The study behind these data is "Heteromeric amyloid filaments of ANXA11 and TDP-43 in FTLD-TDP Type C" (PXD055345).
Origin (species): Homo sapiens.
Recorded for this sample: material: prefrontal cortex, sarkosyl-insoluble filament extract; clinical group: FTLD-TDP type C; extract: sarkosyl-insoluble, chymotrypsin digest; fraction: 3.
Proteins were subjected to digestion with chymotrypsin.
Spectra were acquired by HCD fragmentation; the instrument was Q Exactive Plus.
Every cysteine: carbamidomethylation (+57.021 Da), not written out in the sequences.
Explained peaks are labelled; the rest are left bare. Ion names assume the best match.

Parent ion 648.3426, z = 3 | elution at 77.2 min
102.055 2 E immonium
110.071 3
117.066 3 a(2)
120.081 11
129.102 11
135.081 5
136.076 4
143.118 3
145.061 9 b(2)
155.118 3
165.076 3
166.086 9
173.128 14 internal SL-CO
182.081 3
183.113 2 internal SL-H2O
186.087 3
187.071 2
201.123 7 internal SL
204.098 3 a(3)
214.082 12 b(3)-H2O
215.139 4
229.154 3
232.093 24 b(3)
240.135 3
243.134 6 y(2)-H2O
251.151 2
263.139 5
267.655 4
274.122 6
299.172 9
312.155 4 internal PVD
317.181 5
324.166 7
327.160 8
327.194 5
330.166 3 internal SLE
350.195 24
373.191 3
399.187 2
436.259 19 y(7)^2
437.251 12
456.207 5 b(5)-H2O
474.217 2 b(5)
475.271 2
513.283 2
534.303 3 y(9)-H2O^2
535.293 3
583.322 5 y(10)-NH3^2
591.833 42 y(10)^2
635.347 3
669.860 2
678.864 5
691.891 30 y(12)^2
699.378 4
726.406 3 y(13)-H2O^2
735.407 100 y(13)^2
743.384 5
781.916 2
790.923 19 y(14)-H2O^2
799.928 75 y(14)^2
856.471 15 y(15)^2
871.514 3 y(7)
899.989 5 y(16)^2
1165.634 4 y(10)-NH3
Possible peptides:
* SGSLESSIPVDVARQREL	90%
Molecular formula: C81H139N25O30; Calculated mass: 1942.0120 Da; Mass error: -3.1 ppm; Intensity explained: 69%; Protein match: TBC1 domain family member 10B (TBC1D10B, Q4KMP7); Residues: 316-333; Species: Homo sapiens; Measured neutral mass: 1942.006 Da; Stretches of unproven order: S1-G2, S7-I8, P9-D11, V12-L18